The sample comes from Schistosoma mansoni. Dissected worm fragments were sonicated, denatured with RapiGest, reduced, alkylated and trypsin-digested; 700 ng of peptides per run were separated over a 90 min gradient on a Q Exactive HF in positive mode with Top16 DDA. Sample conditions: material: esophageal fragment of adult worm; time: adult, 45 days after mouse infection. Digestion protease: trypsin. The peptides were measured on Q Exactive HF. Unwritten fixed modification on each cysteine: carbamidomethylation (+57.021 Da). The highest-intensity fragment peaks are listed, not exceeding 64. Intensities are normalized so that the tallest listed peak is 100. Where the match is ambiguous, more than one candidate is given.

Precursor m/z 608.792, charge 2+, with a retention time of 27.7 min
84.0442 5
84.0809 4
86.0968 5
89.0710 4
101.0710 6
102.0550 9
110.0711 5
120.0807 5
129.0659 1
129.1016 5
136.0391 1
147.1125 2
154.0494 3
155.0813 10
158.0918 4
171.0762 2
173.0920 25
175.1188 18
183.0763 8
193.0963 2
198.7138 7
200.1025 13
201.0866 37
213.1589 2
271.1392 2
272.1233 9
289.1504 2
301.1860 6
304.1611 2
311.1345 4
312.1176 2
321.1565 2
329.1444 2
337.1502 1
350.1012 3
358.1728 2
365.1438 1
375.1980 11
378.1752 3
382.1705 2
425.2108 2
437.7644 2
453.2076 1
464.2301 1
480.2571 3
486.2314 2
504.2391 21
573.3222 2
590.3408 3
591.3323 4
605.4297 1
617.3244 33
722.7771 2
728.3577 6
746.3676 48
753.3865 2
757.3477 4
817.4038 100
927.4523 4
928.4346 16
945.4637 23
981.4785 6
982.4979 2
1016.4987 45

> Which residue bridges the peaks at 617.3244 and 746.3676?
That is a gap of 129.0432, so it matches glutamate (E) (residue mass 129.0426).

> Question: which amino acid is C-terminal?
The residue is arginine (R).

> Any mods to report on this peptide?
No modification to report.

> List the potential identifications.
AEAQAEIEAER
Confidence: 0.99
Lower-ranked matches: none close

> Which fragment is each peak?
175.1188  y1
304.1611  y2
375.1980  y3
504.2391  y4
617.3244  y5
746.3676  y6
817.4038  y7
945.4637  y8
1016.4987  y9
201.0866  b2
272.1233  b3
158.0918  y1-NH3
358.1728  y3-NH3
486.2314  y4-H2O
728.3577  y6-H2O
927.4523  y8-H2O
928.4346  y8-NH3
464.2301  y8-H2O++
183.0763  b2-H2O
382.1705  b4-H2O
453.2076  b5-H2O
173.0920  a2
200.1025  internal AQ
271.1392  internal AQA
311.1345  internal EAQ-H2O
329.1444  internal EAQ
84.0442  immonium E-H2O
86.0968  immonium L/I
101.0710  immonium Q
102.0550  immonium E

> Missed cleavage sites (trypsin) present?
There are none.

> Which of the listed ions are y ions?
y1, y2, y3, y4, y5, y6, y7, y8 and y9.